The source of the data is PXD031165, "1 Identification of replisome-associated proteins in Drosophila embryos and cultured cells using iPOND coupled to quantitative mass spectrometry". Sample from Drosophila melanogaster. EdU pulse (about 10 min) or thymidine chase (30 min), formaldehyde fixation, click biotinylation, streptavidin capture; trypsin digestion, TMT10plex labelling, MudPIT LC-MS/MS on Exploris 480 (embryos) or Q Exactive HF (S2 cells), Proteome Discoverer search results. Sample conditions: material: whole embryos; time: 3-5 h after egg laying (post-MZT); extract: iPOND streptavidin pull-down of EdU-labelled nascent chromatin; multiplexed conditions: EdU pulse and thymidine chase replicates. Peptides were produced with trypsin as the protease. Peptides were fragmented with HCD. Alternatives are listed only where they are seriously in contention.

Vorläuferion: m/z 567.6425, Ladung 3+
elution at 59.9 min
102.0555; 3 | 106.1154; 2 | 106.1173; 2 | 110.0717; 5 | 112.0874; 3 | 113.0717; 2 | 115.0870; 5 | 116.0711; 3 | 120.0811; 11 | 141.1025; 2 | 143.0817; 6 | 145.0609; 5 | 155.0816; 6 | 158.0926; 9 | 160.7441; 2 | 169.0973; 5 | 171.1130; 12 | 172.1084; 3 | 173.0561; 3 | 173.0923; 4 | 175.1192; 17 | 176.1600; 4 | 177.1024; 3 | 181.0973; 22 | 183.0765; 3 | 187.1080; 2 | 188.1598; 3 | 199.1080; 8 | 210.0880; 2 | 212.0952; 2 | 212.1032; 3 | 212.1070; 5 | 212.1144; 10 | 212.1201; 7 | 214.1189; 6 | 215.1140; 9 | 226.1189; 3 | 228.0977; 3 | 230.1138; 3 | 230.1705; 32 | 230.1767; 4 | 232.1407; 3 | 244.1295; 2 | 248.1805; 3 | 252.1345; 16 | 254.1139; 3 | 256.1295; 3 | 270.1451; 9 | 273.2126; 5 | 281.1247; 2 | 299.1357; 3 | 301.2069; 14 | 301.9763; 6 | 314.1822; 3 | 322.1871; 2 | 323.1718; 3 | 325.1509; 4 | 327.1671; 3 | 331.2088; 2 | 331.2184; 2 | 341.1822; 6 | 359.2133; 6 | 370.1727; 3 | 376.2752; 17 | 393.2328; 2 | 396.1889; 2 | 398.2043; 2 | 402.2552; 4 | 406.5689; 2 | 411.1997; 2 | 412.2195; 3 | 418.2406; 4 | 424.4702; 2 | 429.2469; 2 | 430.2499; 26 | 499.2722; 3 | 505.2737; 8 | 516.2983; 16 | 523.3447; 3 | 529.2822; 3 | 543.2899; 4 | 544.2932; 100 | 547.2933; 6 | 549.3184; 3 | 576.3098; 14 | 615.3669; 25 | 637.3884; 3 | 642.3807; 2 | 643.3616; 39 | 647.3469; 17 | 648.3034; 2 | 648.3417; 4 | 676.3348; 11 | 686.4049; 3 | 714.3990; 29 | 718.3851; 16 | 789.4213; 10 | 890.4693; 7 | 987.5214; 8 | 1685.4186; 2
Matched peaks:
- 102.0555: E immonium
- 112.0874: R-NH3 immonium
- 115.0870: AA-CO internal
- 141.1025: AP-CO internal
- 143.0817: AA internal
- 155.0816: TA-H2O internal
- 158.0926: y1-NH3
- 169.0973: AP internal
- 171.1130: VA internal
- 173.0923: TA internal
- 175.1192: y1
- 181.0973: PT-H2O internal
- 187.1080: SV internal
- 199.1080: PT internal
- 212.1032: AAS-H2O internal
- 214.1189: NV internal
- 215.1140: y2-NH3
- 226.1189: TAA-H2O internal
- 230.1138: AAS internal
- 230.1705: whole tag
- 232.1407: y2
- 244.1295: TAA internal
- 252.1345: APT-H2O internal
- 270.1451: APT internal
- 273.2126: a1
- 301.2069: b1
- 314.1822: y3-NH3
- 331.2088: y3
- 341.1822: APTA internal
- 402.2552: a2
- 412.2195: PTAAA internal
- 418.2406: y4
- 430.2499: b2
- 505.2737: y5
- 516.2983: a3
- 544.2932: b3
- 576.3098: y6
- 615.3669: a4
- 643.3616: b4
- 647.3469: y7
- 686.4049: a5
- 714.3990: b5
- 718.3851: y8
- 789.4213: y9
- 890.4693: y10
- 987.5214: y11
Rank 1: [+229.1629]-AENVAPTAAAASSVGR (0.99)
Formula: C68[13C]4H122N21[15N]O25
Theoretical neutral mass: 1699.9056 Da
Precursor mass error: +0.0 ppm
Share of listed intensity explained: 73%
Bond coverage: 15 of 15
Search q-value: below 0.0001
Protein's organism: Drosophila melanogaster